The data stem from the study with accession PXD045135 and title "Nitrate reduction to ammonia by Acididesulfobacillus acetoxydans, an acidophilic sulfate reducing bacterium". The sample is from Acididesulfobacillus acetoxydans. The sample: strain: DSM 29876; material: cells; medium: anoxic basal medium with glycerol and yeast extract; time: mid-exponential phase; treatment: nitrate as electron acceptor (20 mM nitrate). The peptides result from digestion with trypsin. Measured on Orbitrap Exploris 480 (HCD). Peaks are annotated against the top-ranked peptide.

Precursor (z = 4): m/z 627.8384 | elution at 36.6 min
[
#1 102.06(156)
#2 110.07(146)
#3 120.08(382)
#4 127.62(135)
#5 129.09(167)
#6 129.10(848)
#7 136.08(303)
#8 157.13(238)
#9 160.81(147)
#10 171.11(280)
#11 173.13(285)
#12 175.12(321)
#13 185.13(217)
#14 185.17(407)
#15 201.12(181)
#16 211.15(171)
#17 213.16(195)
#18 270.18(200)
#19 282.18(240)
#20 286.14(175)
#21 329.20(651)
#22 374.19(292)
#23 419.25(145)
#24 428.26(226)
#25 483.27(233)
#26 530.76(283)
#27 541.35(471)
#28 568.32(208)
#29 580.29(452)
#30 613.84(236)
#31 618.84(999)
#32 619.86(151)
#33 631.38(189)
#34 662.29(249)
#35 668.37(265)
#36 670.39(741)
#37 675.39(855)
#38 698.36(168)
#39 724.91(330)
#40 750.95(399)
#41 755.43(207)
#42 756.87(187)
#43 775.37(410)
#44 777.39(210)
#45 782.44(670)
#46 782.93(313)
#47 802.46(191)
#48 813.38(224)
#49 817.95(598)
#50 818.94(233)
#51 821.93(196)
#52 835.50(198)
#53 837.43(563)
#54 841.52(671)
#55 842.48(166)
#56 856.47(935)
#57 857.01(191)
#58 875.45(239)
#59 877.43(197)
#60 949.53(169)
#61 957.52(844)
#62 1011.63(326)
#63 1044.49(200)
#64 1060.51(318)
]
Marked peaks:
y1 +R	175.12
y5	580.29
y8 +GSL	837.43
y9++ +K	483.27
y11++ +GL	568.32
y12++ +T	618.84
y13++ +L	675.39
y15++ +DV	782.44
y16++ +A	817.95
b5	662.29
b6 +I	775.37
b9 +VAD	1060.51
b9++	530.76
int(VAD)	286.14
E immonium	102.06
Y immonium	136.08
Sequence: M[+15.9949]QEKEIVADVLTGLKGSLGNYAR
Certainty: 0.99
Elemental formula: C108H182N30O36S | Precursor error: +7.6 ppm | Explained intensity: 32% | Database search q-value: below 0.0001 | Species: Acididesulfobacillus acetoxydans | Observed mass: 2507.324 Da | Residues the ladder does not order: M1-E5, G13-L14, G16-L18, G19-A22
Another precursor seems to contribute: IGVIGLGYVGLPLAVEKGK (3+, m/z 628.39): b2 171.11, b3 270.18, y6 631.38, y8 841.52, y10 1011.63